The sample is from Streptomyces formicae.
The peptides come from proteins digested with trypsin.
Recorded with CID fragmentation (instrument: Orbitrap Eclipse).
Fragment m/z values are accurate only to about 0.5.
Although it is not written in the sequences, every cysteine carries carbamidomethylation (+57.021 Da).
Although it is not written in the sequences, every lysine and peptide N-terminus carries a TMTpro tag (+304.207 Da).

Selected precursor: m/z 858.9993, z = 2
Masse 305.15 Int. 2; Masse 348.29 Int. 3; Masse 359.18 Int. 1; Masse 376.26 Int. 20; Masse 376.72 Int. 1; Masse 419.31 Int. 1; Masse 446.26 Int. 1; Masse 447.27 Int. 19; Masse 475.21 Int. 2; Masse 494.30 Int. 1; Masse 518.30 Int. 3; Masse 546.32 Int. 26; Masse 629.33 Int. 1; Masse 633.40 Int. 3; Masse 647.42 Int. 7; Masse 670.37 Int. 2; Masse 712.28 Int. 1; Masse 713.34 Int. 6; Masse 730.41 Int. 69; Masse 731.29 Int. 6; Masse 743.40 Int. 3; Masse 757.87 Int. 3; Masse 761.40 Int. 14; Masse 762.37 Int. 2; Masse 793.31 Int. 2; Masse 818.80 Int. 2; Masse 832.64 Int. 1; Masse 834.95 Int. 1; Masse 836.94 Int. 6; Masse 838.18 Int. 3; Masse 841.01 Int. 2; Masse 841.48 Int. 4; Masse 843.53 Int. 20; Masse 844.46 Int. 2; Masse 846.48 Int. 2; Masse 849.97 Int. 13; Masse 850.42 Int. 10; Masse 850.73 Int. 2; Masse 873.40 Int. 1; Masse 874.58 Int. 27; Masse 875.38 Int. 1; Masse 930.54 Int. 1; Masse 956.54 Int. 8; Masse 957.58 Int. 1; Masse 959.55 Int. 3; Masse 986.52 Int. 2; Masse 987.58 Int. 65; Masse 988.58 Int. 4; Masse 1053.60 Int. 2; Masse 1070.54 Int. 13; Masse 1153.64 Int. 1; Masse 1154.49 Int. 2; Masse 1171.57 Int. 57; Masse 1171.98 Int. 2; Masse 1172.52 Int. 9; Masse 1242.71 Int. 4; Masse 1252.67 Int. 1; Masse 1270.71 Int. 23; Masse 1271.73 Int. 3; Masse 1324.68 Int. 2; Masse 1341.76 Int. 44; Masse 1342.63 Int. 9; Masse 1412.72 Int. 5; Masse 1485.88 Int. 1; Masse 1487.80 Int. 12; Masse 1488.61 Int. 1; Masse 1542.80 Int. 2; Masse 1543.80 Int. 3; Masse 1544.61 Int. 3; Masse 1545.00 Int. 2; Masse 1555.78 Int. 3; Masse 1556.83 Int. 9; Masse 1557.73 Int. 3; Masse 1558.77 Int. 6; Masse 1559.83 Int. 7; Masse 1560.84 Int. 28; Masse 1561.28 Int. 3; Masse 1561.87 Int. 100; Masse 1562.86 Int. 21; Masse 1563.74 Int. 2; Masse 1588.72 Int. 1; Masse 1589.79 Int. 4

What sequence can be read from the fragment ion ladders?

The 2+ precursor at m/z 858.9993 corresponds to a neutral mass of 1715.984 Da.

y fragments, read from the C-terminus, starting with one water and one proton (19.018):
y 475.21: +456.19 = an unassigned stretch
y 633.40: +158.19 = tentatively A + S, or G + T, order unknown
y 730.41: +97.01 = P
y 843.53: +113.12 = L/I
y 956.54: +113.01 = L/I
y 1070.54: +114.00 = N
y 1171.57: +101.03 = T
y 1270.71: +99.14 = V
y 1341.76: +71.05 = A
Gap between the last y ion and the whole peptide (MH+): 375.23 = A with the terminal +304.21

From the N-terminus, the b series, with one proton (1.007) as its origin:
b2 447.27: +446.26 = a gap consistent with A + A, after taking off the terminal +304.21
b4 647.42: +200.15 = tentatively A + E, or L/I + S, or T + V, order unknown
b5 761.40: +113.98 = N
b6 874.58: +113.18 = L/I
b7 987.58: +113.00 = L/I
b 1242.71: +255.13 = tentatively R + V, order unknown
b 1485.88: +243.17 = tentatively D + Q, or E + N, or G + W, or R + S, order unknown
b 1542.80: +56.92 = G
From the final b ion to the full peptide (MH+, water subtracted): 156.18 = R

Partial sequence: AAVTNLLP<158.19><243.17>GR. Any L could be I.

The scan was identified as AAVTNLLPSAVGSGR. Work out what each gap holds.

SA accounts for the 158.19 gap (calc. 158.069).
VGS accounts for the 243.17 gap (calc. 243.122).
Peptide mass: 1715.985 Da (calculated).

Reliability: 99%
Interpreted peaks: a_1 at 348.29, b_1 or y_4 at 376.26, a_2 at 419.31, b_2 at 447.27, y_5 at 475.21, a_3 at 518.30, y_6 or b_3 at 546.32, y_7 at 633.40, b_4 at 647.42, y_8-NH3 at 713.34, y_8 at 730.41, y_8 iso1 at 731.29, b_5-H2O at 743.40, b_5 at 761.40, b_5 iso1 at 762.37, y_9 at 843.53, y_9 iso1 at 844.46, parent-H2O++ at 849.97, b_6 at 874.58, y_10 at 956.54, y_10 iso1 at 957.58, a_7 at 959.55, b_7 at 987.58, b_7 iso1 at 988.58, y_11 at 1070.54, y_12 at 1171.57, b_10 at 1242.71, y_13 at 1270.71, y_13 iso1 at 1271.73, y_14 at 1341.76, y_14 iso1 at 1342.63, b_13 at 1485.88, b_14 at 1542.80